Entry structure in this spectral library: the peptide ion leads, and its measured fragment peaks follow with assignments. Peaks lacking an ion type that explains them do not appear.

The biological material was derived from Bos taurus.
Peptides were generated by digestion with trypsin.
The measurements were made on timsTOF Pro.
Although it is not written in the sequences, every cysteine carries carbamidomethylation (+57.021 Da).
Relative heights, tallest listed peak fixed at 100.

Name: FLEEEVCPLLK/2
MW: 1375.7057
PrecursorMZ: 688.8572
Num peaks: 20
233.167 19 a2
243.133 5 internal LE
259.091 5 internal EE
260.197 6 y2
261.160 7 b2
371.173 4 internal CPL
390.197 17 b3
470.329 52 y4
501.227 4 b4-H2O
558.781 8 y9++
620.290 5 a5
630.361 47 y5
648.291 12 b5
729.430 34 y6
840.459 7 y7-H2O
858.467 57 y7
987.514 65 y8
1098.542 14 y9-H2O
1116.556 100 y9
1229.629 7 y10
Chance of being right: 90%